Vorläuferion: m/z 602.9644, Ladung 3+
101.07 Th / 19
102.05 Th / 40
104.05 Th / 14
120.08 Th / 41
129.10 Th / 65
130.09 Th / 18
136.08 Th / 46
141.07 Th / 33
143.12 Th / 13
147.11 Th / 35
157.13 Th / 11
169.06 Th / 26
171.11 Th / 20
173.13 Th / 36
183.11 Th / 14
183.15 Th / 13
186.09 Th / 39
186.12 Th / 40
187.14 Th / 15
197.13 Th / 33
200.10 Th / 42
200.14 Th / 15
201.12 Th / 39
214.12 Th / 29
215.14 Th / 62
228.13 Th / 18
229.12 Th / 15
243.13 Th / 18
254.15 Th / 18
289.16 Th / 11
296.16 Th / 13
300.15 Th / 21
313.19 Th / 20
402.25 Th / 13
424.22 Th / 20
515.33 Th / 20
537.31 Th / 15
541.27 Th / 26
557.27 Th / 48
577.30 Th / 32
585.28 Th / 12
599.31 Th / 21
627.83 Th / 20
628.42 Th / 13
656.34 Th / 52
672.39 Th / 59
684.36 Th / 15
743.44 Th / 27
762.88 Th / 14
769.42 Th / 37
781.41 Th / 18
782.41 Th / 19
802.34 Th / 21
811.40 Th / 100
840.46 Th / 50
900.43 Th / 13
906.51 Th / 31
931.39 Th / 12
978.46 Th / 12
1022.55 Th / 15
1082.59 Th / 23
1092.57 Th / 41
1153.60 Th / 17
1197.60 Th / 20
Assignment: ANPIRPNIEFDDFMK
Conf.: fairly high, 90%
PTMs: none
Calculated mass: 1805.8771 Da
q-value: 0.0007
From protein: Methionine--tRNA ligase (metG, A0A6N2TRH2)
Position in protein: 567-581
Order not fixed by the main ion series: A1-N2, I4-I8, F10-M14
Ions assigned:
811.40,y13^2
129.10,y1-18
120.08,imm(F)
102.05,imm(E)
186.09,b2
147.11,y1
169.06,b2-17
541.27,y13^3
802.34,y6
130.09,y1-17
762.88,y12^2
104.05,imm(M)
931.39,y7
Apparently also in the isolation window: ELAQILKEDPTTDIAIVGHTDK, 4+, precursor 602.57. Ions: b2 243.13, y5 557.27, y6 656.34, y7 769.42, y8 840.46

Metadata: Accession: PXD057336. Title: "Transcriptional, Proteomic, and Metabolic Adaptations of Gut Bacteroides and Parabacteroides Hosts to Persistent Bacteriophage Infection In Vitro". The digestion used trypsin. The instrument was Orbitrap Exploris 480, and the fragmentation method was HCD.